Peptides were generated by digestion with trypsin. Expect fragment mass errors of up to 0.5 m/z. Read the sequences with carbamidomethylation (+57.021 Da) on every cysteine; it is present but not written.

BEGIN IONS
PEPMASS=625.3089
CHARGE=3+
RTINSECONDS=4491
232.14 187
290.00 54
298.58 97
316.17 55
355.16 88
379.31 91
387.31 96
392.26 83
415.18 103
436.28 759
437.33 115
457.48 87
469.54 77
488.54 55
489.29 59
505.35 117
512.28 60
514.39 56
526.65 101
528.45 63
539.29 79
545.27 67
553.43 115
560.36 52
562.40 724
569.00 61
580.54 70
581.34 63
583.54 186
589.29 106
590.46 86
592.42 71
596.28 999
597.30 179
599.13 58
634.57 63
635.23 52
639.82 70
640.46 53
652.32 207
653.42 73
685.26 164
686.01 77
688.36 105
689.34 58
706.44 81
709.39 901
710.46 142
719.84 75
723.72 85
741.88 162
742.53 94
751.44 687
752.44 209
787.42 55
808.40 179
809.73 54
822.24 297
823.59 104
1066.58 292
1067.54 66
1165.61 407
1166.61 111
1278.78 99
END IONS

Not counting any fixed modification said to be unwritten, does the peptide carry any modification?
No reportable modification.

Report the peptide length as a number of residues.
Number of residues: 16.

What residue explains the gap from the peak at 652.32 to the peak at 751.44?
Gap: 99.12 | Match: valine (V) | Residue mass: 99.07

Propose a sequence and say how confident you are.
YDILFVADEVICGFGR
P(correct): 99%

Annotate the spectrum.
232.14 is y2; 379.31 is y3; 436.28 is y4; 596.28 is y5; 298.58 is y5++; 709.39 is y6; 355.16 is y6++; 808.40 is y7; 526.65 is y9++; 562.40 is y10++; 685.26 is y12++; 741.88 is y13++; 392.26 is b3; 505.35 is b4; 652.32 is b5; 751.44 is b6; 1066.58 is b9; 1165.61 is b10; 583.54 is b10++; 1278.78 is b11; 639.82 is b11++; 719.84 is b12++; 822.24 is b14++; 553.43 is y10-H2O++; 437.33 is y4 iso1; 597.30 is y5 iso1; 653.42 is b5 iso1; 710.46 is y6 iso1; 752.44 is b6 iso1; 1067.54 is b9 iso1; 1166.61 is b10 iso1

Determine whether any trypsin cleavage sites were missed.
None.